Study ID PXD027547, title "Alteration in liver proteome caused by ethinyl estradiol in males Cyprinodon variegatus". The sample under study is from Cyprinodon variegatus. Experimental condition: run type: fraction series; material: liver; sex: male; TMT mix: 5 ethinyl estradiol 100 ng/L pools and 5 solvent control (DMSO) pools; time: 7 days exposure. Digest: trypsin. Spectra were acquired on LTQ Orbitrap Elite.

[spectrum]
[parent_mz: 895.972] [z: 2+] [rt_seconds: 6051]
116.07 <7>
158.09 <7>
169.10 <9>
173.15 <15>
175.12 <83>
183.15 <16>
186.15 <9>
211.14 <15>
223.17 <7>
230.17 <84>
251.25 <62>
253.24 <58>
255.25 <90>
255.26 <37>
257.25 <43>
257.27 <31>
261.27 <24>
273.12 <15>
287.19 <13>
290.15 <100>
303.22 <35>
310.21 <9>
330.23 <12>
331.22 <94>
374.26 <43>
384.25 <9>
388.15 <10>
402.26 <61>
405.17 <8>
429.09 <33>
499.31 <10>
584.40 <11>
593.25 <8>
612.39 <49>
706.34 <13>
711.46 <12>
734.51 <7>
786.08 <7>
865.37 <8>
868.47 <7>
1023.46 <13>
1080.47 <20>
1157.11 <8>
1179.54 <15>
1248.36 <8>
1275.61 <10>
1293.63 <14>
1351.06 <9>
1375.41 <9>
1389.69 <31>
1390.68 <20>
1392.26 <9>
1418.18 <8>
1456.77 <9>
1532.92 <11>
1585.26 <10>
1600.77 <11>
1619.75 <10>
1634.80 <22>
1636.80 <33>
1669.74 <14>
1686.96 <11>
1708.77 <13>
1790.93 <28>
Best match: [TMT6plex]-TAPLVGSTELSTDDR [very high]
Modifications: a TMT 6/10/11-plex tag on the N-terminus
Chemical formula: C72[13C]4H128N19[15N]O29
Matched intensity: 53%
Cleavages seen: 11 of 14
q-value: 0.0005
Assigned peaks:
y(1)-NH3 158.09
int(AP) 169.10
y(1) 175.12
int(PL-CO) 183.15
int(PL) 211.14
cleaved tag 230.17
y(2)-NH3 273.12
y(2) 290.15
a(1) 303.22
int(PLV) 310.21
b(1) 331.22
a(2) 374.26
b(2)-H2O 384.25
y(3)-NH3 388.15
b(2) 402.26
y(3) 405.17
b(3) 499.31
a(4) 584.40
y(5) 593.25
b(4) 612.39
y(6) 706.34
b(5) 711.46
y(9) 1023.46
y(11) 1179.54
y(12)-NH3 1275.61
y(13) 1389.69
precursor 1790.93